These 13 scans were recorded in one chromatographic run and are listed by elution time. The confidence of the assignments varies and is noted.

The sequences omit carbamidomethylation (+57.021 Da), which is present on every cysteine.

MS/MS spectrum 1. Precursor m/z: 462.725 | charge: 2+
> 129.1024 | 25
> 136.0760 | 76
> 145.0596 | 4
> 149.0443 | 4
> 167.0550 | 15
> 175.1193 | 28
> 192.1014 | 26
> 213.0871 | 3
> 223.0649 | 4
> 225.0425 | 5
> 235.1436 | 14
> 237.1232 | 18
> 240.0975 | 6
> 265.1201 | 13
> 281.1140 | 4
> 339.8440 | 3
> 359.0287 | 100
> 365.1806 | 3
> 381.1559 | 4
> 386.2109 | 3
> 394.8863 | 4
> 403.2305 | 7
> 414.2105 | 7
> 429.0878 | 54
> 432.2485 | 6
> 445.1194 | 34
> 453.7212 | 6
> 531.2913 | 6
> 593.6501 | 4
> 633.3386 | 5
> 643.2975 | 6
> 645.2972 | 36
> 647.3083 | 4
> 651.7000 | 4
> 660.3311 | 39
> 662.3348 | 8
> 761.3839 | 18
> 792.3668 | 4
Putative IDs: {"YTEQVER": 0.85}
Identified fragments: 175.1193 y1, 403.2305 y3, 531.2913 y4, 660.3311 y5, 761.3839 y6, 265.1201 b2, 386.2109 y3-NH3, 643.2975 y5-NH3, 237.1232 a2, 453.7212 precursor-H2O^2, 136.0760 immonium Y

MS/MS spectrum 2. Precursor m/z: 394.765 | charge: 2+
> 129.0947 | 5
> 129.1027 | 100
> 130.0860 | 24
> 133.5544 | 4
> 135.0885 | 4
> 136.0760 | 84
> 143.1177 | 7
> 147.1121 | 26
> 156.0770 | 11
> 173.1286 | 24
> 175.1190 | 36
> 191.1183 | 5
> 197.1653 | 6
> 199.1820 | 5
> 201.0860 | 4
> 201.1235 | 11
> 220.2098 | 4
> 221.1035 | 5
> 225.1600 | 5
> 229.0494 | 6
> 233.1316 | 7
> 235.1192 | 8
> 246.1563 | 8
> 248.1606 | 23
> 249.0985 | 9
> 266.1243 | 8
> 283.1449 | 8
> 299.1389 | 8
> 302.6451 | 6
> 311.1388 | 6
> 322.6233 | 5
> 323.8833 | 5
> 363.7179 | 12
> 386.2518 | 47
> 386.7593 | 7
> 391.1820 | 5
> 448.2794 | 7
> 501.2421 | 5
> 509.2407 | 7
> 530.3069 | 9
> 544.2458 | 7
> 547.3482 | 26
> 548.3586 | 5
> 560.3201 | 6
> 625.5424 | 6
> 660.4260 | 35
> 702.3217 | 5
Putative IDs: {"KLVSITK": 0.90}
Identified fragments: 147.1121 y1, 248.1606 y2, 448.2794 y4, 547.3482 y5, 660.4260 y6, 129.1027 y1-H2O, 130.0860 y1-NH3, 225.1600 b2-NH3, 386.2518 precursor-NH3^2

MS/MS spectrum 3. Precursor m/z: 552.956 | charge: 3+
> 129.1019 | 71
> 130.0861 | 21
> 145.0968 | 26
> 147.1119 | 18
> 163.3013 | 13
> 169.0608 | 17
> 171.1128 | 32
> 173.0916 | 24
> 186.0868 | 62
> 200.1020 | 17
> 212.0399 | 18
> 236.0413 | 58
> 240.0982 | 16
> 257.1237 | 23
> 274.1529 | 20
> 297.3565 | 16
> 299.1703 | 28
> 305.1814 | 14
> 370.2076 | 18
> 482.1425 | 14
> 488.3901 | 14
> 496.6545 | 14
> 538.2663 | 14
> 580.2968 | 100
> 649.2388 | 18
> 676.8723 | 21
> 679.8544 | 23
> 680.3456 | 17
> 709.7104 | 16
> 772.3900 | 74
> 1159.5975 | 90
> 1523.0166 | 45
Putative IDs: {"IGQAQPEDGKQISTGK": 0.90}
Identified fragments: 147.1119 y1, 305.1814 y3, 1159.5975 y11, 580.2968 y11^2, 679.8544 y13^2, 772.3900 y15^2, 171.1128 b2, 299.1703 b3, 370.2076 b4, 129.1019 y1-H2O, 130.0861 y1-NH3, 186.0868 internal GQ, 200.1020 internal QA, 257.1237 internal GQA

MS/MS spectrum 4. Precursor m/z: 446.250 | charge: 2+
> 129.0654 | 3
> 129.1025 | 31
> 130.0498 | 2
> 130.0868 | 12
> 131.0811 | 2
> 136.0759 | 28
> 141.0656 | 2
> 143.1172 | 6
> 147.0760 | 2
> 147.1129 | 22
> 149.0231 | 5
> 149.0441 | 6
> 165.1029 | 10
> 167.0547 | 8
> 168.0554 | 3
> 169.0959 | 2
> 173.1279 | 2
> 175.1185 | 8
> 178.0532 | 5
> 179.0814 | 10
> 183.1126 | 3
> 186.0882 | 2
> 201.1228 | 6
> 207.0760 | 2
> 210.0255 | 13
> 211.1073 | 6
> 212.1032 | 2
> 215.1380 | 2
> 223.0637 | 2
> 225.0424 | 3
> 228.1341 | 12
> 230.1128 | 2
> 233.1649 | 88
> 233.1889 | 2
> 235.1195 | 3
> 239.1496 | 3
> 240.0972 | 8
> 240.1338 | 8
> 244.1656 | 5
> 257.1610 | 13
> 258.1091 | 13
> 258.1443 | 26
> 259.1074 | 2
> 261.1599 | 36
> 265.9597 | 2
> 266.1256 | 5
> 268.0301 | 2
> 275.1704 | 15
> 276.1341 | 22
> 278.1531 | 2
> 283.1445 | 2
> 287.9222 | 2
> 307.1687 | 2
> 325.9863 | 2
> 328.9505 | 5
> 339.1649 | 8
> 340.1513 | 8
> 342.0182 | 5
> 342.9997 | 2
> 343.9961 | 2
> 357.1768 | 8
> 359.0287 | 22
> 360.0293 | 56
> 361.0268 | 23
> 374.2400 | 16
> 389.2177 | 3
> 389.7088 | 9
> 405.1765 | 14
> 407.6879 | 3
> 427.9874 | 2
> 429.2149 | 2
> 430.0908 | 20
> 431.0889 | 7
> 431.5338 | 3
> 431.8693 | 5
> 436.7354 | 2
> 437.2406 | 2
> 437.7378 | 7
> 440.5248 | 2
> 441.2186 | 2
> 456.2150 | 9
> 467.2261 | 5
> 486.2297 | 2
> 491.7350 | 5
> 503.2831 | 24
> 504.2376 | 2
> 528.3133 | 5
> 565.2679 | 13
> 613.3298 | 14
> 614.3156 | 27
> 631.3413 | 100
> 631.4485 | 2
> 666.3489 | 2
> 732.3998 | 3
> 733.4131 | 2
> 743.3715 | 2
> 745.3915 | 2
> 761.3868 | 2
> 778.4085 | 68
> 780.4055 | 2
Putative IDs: {"IFQEVQK": 0.90}
Identified fragments: 147.1129 y1, 275.1704 y2, 374.2400 y3, 503.2831 y4, 631.3413 y5, 778.4085 y6, 389.7088 y6^2, 261.1599 b2, 389.2177 b3, 745.3915 b6, 129.1025 y1-H2O, 130.0868 y1-NH3, 257.1610 y2-H2O, 258.1443 y2-NH3, 613.3298 y5-H2O, 614.3156 y5-NH3, 307.1687 y5-H2O^2, 761.3868 y6-NH3, 233.1649 a2, 437.2406 precursor-H2O^2, 437.7378 precursor-NH3^2, 228.1341 internal VQ, 230.1128 internal QE-CO, 240.0972 internal QE-H2O, 258.1091 internal QE, 276.1341 internal FQ, 339.1649 internal QEV-H2O, 357.1768 internal QEV, 405.1765 internal FQE

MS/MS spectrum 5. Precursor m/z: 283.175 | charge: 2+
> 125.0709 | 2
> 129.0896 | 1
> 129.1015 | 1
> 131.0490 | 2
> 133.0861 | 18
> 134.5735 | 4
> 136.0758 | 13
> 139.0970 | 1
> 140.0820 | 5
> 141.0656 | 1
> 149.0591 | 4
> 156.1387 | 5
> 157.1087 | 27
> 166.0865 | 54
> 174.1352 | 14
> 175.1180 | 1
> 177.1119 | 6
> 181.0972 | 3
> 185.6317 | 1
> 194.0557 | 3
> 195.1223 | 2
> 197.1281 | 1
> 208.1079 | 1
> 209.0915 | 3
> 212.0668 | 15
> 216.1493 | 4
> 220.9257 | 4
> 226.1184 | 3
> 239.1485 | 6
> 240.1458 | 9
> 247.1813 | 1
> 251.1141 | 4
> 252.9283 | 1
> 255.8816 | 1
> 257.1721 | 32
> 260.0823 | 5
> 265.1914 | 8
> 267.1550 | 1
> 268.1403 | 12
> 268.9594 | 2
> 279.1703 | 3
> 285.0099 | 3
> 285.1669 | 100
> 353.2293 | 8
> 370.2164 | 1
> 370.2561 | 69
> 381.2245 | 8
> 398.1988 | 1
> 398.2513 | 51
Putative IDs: no confident match

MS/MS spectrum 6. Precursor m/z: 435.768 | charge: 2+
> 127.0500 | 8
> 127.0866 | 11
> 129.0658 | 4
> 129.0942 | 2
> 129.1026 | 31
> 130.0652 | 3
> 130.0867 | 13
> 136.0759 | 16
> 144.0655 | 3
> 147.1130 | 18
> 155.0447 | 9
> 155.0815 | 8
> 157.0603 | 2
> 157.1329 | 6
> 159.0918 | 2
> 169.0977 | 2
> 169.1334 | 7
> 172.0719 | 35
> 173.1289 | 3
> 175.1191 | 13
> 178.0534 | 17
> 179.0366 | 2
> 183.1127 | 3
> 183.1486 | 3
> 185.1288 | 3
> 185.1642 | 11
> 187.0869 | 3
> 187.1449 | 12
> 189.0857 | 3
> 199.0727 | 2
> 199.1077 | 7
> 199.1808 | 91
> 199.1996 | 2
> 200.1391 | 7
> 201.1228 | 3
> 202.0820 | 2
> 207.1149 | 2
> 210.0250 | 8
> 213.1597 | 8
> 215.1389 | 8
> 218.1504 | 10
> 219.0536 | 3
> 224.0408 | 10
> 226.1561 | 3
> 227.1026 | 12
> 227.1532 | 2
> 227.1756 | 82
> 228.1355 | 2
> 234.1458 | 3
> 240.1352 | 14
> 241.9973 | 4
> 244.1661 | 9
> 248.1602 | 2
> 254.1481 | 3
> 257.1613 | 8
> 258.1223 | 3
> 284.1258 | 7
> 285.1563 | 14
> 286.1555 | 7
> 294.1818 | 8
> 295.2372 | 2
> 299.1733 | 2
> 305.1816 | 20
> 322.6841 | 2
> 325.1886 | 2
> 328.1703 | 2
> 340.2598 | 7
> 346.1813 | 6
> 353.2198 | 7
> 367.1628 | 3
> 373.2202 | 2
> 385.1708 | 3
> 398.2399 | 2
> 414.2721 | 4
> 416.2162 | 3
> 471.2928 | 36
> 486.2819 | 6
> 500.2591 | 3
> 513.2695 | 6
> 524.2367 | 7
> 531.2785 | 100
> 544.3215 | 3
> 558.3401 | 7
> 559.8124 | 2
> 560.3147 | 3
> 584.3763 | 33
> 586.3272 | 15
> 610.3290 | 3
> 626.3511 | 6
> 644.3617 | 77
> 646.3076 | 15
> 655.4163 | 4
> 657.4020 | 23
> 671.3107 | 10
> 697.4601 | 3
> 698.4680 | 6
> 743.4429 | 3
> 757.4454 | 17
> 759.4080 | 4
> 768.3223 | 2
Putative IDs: {"ILIPEGTK": 0.85}
Identified fragments: 147.1130 y1, 248.1602 y2, 305.1816 y3, 531.2785 y5, 644.3617 y6, 322.6841 y6^2, 757.4454 y7, 227.1756 b2, 340.2598 b3, 129.1026 y1-H2O, 130.0867 y1-NH3, 416.2162 y4-H2O, 513.2695 y5-H2O, 626.3511 y6-H2O, 199.1808 a2, 199.1077 internal PE-CO, 227.1026 internal PE, 284.1258 internal PEG, 385.1708 internal PEGT
Further peaks fit a co-eluting peptide: GNILGPVAK (2+, m/z 434.77): 172.0719 b2, 218.1504 y2, 285.1563 b3, 398.2399 b4, 414.2721 y4, 471.2928 y5, 584.3763 y6, 697.4601 y7

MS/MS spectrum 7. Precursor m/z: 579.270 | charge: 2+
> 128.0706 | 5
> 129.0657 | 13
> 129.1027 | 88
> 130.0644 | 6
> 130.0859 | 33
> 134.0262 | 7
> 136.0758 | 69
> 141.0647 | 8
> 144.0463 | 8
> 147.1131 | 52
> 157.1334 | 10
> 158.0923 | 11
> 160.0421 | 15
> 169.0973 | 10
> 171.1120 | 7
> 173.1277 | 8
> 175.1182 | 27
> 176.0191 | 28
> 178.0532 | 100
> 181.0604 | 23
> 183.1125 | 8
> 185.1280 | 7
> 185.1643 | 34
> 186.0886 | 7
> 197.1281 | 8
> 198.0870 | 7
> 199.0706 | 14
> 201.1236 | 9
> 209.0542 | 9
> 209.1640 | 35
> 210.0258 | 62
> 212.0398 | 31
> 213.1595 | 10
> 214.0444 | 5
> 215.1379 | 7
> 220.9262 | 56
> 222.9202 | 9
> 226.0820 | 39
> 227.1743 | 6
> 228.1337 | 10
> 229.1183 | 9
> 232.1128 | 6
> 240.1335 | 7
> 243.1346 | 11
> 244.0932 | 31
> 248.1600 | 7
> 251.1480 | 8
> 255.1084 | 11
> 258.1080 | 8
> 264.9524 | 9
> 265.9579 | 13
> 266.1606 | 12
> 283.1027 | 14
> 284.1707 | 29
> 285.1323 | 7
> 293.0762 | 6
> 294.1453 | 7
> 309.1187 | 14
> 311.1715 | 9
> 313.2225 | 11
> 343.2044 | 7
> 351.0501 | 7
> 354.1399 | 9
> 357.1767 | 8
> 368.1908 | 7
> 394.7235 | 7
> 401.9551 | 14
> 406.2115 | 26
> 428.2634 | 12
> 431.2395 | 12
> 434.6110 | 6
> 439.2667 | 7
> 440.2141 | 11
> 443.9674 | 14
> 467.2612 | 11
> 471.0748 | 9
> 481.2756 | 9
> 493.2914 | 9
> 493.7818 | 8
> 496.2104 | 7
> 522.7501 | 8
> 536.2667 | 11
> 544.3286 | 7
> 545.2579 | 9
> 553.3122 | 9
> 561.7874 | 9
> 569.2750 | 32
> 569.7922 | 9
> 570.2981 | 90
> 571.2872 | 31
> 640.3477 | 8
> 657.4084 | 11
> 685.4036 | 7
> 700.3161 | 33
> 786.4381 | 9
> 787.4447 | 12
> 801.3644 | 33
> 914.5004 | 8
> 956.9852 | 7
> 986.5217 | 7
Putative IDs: {"ENLTMYCVK": 0.90}
Identified fragments: 147.1131 y1, 406.2115 y3, 569.2750 y4, 700.3161 y5, 801.3644 y6, 244.0932 b2, 357.1767 b3, 129.1027 y1-H2O, 130.0859 y1-NH3, 226.0820 b2-H2O, 440.2141 b4-H2O, 136.0758 immonium Y

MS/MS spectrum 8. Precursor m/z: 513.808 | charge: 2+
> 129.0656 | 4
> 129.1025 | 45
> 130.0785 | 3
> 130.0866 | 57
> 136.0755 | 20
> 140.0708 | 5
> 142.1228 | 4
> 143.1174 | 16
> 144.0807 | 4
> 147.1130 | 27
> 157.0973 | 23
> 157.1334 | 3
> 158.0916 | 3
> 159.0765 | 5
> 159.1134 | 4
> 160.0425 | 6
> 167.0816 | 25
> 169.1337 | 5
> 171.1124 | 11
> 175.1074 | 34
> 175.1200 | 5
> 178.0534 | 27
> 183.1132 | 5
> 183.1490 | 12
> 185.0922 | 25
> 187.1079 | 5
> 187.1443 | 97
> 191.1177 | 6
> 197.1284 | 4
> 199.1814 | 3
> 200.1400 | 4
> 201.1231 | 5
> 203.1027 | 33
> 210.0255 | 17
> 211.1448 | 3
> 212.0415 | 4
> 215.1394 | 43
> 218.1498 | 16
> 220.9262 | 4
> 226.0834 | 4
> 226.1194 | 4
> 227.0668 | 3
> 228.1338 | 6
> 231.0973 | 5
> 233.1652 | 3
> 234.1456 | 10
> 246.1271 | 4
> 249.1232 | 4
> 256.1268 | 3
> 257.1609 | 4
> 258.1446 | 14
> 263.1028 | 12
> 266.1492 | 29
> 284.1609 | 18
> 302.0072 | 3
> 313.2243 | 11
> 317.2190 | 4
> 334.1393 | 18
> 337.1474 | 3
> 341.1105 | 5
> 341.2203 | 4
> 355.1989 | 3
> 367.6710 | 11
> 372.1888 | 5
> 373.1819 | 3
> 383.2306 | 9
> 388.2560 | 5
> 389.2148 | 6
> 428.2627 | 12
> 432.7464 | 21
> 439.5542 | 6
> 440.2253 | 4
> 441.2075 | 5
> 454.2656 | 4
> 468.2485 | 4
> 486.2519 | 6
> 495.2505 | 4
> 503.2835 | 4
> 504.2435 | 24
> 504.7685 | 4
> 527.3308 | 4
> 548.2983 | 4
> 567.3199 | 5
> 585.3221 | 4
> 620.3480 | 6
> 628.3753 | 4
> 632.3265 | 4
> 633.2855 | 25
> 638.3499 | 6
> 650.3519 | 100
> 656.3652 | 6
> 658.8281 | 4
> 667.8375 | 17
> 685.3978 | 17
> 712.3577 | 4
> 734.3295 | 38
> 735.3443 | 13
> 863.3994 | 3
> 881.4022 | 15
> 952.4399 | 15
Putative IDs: none found
Part of the spectrum fits: TTPSVVAFTEDNQK (3+, m/z 512.92): 147.1130 y1, 203.1027 b2, 389.2148 y3, 504.2435 y4, 585.3221 b6, 633.2855 y5, 656.3652 b7, 734.3295 y6, 881.4022 y7, 952.4399 y8

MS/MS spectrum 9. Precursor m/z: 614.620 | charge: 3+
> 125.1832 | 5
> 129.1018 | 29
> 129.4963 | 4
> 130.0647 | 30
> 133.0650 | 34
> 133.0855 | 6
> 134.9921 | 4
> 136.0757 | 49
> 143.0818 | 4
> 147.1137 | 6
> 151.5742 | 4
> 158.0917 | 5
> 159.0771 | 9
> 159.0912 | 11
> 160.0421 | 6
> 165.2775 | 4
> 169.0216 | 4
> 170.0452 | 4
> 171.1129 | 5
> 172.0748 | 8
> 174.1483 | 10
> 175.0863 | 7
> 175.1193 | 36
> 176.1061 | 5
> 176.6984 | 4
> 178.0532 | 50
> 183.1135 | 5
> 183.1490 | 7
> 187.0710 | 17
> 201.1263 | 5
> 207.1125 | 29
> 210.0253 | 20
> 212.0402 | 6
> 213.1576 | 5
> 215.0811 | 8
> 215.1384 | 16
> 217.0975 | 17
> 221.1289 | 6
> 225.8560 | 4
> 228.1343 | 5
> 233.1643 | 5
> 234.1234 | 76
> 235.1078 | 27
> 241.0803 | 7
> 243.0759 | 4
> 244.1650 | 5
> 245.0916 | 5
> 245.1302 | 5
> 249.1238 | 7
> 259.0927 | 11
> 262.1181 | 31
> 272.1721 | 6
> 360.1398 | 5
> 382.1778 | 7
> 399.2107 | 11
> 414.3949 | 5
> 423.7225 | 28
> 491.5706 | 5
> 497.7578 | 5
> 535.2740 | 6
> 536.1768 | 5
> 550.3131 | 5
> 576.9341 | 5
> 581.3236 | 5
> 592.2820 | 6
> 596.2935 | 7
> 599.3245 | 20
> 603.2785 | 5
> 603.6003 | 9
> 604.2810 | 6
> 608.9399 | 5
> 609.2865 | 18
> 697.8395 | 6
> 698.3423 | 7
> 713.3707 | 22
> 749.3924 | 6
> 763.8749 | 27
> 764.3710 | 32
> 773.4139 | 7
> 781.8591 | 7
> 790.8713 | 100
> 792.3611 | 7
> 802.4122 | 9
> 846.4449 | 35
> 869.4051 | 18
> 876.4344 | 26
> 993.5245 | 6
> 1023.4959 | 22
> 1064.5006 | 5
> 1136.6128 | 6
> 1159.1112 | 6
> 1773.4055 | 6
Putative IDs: {"NFGEEELFYNSLSHR": 0.99}
Identified fragments: 175.1193 y1, 399.2107 y3, 599.3245 y5, 713.3707 y6, 876.4344 y7, 1023.4959 y8, 697.8395 y11^2, 790.8713 y13^2, 262.1181 b2, 158.0917 y1-NH3, 781.8591 y13-H2O^2, 245.0916 b2-NH3, 234.1234 a2, 608.9399 precursor-NH3^3, 136.0757 immonium Y, 698.3423 y11^2+i

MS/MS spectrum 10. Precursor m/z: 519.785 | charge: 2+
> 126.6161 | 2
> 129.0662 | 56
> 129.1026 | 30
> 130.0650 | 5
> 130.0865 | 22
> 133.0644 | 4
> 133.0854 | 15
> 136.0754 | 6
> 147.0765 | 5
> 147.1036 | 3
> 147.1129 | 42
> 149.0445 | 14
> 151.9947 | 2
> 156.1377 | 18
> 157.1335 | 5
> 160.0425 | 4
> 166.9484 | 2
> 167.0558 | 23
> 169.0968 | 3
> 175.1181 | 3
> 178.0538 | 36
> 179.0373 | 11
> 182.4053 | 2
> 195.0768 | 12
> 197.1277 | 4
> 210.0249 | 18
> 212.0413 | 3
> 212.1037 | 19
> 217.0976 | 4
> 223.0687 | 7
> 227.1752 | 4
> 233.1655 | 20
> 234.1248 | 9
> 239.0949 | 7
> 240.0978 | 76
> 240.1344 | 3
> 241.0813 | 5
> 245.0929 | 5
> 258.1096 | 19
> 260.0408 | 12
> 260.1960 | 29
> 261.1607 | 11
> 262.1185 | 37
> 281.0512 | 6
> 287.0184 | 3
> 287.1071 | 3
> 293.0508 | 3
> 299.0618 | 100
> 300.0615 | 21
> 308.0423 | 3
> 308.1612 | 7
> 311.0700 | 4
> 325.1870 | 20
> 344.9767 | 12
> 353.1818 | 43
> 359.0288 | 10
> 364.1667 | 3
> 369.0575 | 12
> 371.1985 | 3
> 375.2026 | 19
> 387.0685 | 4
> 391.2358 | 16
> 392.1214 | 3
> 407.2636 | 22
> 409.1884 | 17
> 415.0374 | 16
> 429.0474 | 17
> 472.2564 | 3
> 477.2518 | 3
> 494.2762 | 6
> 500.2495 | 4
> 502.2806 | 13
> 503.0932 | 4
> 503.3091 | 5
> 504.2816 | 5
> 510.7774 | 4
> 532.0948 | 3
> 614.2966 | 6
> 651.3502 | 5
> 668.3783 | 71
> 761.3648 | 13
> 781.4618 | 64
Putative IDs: {"EQLFNFLK": 0.95}
Identified fragments: 147.1129 y1, 260.1960 y2, 407.2636 y3, 261.1607 y4^2, 668.3783 y5, 781.4618 y6, 391.2358 y6^2, 258.1096 b2, 371.1985 b3, 129.1026 y1-H2O, 130.0865 y1-NH3, 504.2816 y4-NH3, 651.3502 y5-NH3, 240.0978 b2-H2O, 241.0813 b2-NH3, 353.1818 b3-H2O, 500.2495 b4-H2O, 614.2966 b5-H2O, 761.3648 b6-H2O, 510.7774 precursor-H2O^2, 375.2026 internal LFN, 409.1884 internal FNF

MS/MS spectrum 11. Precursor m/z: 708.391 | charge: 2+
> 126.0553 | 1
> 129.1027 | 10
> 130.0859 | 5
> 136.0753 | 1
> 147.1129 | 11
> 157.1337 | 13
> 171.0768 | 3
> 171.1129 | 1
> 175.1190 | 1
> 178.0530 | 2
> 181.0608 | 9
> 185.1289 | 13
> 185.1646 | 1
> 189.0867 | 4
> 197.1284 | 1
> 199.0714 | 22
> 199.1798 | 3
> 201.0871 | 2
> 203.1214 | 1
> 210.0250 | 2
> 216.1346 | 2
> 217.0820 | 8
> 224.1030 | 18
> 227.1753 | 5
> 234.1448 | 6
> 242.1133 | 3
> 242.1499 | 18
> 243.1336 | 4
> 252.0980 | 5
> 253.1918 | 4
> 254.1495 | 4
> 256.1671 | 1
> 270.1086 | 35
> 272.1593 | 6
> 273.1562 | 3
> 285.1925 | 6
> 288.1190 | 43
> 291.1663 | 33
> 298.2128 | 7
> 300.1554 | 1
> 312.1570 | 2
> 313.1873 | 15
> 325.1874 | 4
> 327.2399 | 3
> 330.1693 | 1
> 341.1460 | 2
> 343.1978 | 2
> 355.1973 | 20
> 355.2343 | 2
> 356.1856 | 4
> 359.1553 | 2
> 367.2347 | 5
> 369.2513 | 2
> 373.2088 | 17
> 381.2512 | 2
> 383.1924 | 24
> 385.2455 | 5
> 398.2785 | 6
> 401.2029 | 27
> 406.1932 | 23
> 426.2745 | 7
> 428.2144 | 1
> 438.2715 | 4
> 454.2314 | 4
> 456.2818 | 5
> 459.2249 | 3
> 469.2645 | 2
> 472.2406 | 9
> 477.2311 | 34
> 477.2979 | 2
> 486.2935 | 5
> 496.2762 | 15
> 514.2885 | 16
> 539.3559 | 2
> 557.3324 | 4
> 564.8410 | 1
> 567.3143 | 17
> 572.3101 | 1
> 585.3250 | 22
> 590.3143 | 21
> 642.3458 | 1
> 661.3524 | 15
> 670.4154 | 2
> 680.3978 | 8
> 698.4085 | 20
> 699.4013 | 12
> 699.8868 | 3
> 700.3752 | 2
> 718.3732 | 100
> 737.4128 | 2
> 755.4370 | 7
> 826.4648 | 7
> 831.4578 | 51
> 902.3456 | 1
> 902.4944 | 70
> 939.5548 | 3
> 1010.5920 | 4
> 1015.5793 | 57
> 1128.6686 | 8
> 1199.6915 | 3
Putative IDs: {"ESAILALGAIADGSK": 0.99}
Identified fragments: 147.1129 y1, 234.1448 y2, 291.1663 y3, 406.1932 y4, 477.2311 y5, 590.3143 y6, 661.3524 y7, 718.3732 y8, 831.4578 y9, 902.4944 y10, 1015.5793 y11, 1128.6686 y12, 564.8410 y12^2, 1199.6915 y13, 217.0820 b2, 288.1190 b3, 401.2029 b4, 514.2885 b5, 585.3250 b6, 698.4085 b7, 755.4370 b8, 826.4648 b9, 939.5548 b10, 1010.5920 b11, 129.1027 y1-H2O, 130.0859 y1-NH3, 216.1346 y2-H2O, 273.1562 y3-H2O, 459.2249 y5-H2O, 572.3101 y6-H2O, 199.0714 b2-H2O, 270.1086 b3-H2O, 383.1924 b4-H2O, 496.2762 b5-H2O, 567.3143 b6-H2O, 680.3978 b7-H2O, 737.4128 b8-H2O, 189.0867 a2, 373.2088 a4, 486.2935 a5, 557.3324 a6, 670.4154 a7, 157.1337 internal AI-CO, 171.1129 internal LG, 185.1289 internal AI, 199.1798 internal IL-CO, 227.1753 internal IL, 242.1499 internal ALG, 254.1495 internal SAI-H2O, 256.1671 internal AIA, 272.1593 internal SAI, 298.2128 internal AIL, 300.1554 internal IAD, 313.1873 internal ALGA, 355.2343 internal LALG, 369.2513 internal AILA, 385.2455 internal SAIL

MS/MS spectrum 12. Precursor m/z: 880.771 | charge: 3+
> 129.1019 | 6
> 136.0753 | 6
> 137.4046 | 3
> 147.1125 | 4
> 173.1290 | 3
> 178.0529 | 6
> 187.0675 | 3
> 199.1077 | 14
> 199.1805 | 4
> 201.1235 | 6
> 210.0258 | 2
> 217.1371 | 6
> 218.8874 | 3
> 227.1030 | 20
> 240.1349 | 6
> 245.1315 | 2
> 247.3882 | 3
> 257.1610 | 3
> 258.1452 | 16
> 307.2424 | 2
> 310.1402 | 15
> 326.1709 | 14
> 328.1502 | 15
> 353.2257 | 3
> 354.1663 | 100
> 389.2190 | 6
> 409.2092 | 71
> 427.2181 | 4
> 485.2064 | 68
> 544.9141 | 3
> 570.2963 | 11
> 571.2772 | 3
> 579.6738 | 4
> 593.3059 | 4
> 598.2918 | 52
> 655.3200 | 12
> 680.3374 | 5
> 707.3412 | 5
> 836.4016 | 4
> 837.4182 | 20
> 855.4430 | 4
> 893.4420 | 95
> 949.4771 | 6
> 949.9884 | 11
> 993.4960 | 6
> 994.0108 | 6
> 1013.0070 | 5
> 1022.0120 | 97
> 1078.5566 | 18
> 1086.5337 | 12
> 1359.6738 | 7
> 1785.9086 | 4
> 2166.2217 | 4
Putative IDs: {"(pyro)-QELMIGSIPETVSSVHLENGFNQK": 0.99}
Identified fragments: 147.1125 y1, 389.2190 y3, 593.3059 y5, 707.3412 y6, 836.4016 y7, 949.4771 y8, 1086.5337 y9, 1359.6738 y12, 680.3374 y12^2, 1785.9086 y16, 893.4420 y16^2, 949.9884 y17^2, 993.4960 y18^2, 1022.0120 y19^2, 1078.5566 y20^2, 354.1663 b3, 485.2064 b4, 598.2918 b5, 655.3200 b6, 855.4430 b8, 129.1019 y1-H2O, 257.1610 y2-H2O, 258.1452 y2-NH3, 1013.0070 y19-H2O^2, 837.4182 b8-H2O, 326.1709 a3, 570.2963 a5, 173.1290 internal SI-CO, 199.1077 internal PE-CO, 201.1235 internal SI, 217.1371 internal LM-CO, 227.1030 internal PE, 245.1315 internal LM, 310.1402 internal PET-H2O, 328.1502 internal PET, 427.2181 internal SIPE

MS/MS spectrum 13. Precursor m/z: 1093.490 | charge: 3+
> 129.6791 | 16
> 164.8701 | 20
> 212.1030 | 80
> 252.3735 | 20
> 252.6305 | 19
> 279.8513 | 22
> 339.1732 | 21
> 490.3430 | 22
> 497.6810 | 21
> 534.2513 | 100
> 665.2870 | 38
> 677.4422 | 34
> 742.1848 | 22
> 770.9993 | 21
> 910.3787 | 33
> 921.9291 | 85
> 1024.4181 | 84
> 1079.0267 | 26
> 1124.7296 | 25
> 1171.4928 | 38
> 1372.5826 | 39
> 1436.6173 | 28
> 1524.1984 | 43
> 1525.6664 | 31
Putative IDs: {"SDNPSTTTTQTSSQPNLFSIFNNMMGGMNR": 0.60}
Identified fragments: 534.2513 y5, 665.2870 y6, 910.3787 y8, 1024.4181 y9, 1171.4928 y10, 921.9291 y16^2, 1436.6173 b14, 212.1030 internal NP

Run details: Sampled organism(s): Dictyostelium discoideum. Sample details: strain: AX3; genotype: wild type; treatment: immunoprecipitation with anti-O-Ser-fucose antibody; extract: anti-FOS immunoprecipitate. Enzyme: trypsin. The measurements used Q Exactive Plus as the mass spectrometer and HCD for fragmentation.